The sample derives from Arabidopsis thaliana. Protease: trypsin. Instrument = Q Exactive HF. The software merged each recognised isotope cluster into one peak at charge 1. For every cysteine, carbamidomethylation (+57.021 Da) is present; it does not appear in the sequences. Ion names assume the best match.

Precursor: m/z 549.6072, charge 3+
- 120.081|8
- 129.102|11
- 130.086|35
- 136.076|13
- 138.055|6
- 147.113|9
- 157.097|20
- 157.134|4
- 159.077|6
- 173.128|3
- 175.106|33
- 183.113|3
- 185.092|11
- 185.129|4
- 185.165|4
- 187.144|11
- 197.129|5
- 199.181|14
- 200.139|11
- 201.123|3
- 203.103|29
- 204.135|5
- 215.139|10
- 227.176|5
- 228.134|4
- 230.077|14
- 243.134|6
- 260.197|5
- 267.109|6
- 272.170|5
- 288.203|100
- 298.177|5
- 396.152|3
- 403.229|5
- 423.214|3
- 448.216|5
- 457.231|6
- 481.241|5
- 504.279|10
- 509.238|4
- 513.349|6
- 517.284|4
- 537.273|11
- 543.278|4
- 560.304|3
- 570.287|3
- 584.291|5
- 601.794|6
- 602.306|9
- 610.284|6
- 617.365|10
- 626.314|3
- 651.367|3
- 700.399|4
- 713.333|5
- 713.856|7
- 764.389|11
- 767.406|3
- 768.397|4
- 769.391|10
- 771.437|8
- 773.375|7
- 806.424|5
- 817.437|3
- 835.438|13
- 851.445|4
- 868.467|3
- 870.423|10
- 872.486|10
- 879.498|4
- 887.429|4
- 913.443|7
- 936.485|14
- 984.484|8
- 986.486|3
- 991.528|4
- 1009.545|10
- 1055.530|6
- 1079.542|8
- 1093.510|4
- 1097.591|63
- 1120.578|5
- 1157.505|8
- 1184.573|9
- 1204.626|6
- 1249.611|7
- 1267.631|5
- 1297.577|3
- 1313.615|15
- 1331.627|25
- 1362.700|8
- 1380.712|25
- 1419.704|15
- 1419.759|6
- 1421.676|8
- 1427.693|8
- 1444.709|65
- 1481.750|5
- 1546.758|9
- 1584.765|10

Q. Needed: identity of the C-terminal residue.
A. R (arginine).

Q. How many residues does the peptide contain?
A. 14 amino acid residues.

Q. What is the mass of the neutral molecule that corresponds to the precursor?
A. 1645.800 Da, found by subtracting 1.00728 from the m/z and multiplying the difference by 3.

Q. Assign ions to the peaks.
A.
y(2) +IR: 288.203
y(3) +D: 403.229
y(4) +T: 504.279
y(5) +I: 617.365
y(6) +M(+15.99): 764.389
y(7) +A: 835.438
y(8) +T: 936.485
y(9)(2+) +H: 537.273
y(10)(2+) +E: 601.794
y(11) +E: 1331.627
y(12) +L: 1444.709
y(13)(2+) +T: 773.375
b(2) +TT: 203.103
y(6)-CH4SO: 700.399
y(7)-CH4SO: 771.437
y(8)-CH4SO: 872.486
y(9)-CH4SO: 1009.545
y(9)-H2O: 1055.530
y(10)-H2O: 1184.573
y(11)-CH4SO: 1267.631
y(11)-H2O: 1313.615
y(12)-CH4SO: 1380.712
y(12)-NH3: 1427.693
y(12)-H2O(2+): 713.856
y(13)-CH4SO: 1481.750
b(2)-H2O: 185.092
b(3)-H2O: 298.177
b(10)-CH4SO: 1079.542
a(2): 175.106
TL-CO internal: 187.144
TL-H2O internal: 197.129
TL internal: 215.139
LE internal: 243.134
EH internal: 267.109
EEH internal: 396.152
LEEH internal: 509.238

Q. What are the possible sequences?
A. TTLEEHTAM(+15.99)ITDIR
Reliability: 0.99

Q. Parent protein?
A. Transcriptional corepressor LEUNIG (LUG, Q9FUY2), residues 687 to 700 (not unique: other genes encoding it, 3).

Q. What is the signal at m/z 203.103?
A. What appears at m/z 203.103 is b(2), namely the first 2 residues (TT), charge 1+.

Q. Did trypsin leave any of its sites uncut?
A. No site was missed.